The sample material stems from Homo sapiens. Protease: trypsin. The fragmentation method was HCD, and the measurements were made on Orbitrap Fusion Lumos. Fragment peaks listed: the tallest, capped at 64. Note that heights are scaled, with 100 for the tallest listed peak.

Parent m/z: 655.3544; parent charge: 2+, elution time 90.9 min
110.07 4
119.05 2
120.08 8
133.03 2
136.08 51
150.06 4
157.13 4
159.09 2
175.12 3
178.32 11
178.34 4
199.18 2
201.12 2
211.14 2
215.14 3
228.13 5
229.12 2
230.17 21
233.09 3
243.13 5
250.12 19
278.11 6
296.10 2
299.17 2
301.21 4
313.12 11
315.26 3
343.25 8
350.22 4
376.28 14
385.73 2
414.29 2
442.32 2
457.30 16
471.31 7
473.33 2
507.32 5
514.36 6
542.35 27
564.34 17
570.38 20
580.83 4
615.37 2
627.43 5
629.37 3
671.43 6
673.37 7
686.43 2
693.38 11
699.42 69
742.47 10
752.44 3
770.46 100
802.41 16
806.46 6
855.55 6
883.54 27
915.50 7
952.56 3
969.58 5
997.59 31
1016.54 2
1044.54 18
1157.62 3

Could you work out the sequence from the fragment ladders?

Precursor: m/z 655.3544; charge: 2+; neutral mass: 1308.694 Da.

b-ion ladder, read starting at the N-terminus, from a single proton (1.007):
b1 343.25: +342.24 = L/I with the terminal +229.16
b2 457.30: +114.05 = N
b3 570.38: +113.08 = L/I
b4 699.42: +129.04 = E
b5 770.46: +71.04 = A
b6 883.54: +113.08 = L/I
b7 997.59: +114.05 = N
Difference between MH+ less water and the last b ion: 294.10 = possibly F + M(+15.99), or M + Y (order not shown)

That gives [TMT6plex]-LNLEALN<gap 294.10>; these steps do not settle the rest. Read L as L or I.

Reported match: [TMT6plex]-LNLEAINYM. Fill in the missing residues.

YM weighs 294.104, for the gap of 294.10.
Whole peptide: calculated 1308.695 Da, measured 1308.694.

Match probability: 0.99
Peaks accounted for: y1 at 150.06, y2 at 313.12, b1 at 343.25, b2 at 457.30, b3 at 570.38, b4 at 699.42, b5 at 770.46, b6 at 883.54, b7 at 997.59, a1 at 315.26, a4 at 671.43, a5 at 742.47, a6 at 855.55, int(LE-CO) at 215.14, int(NL) at 228.13, int(LE) at 243.13, int(NY-CO) at 250.12, int(NY) at 278.11, int(AIN) at 299.17, immonium Y at 136.08, whole tag at 230.17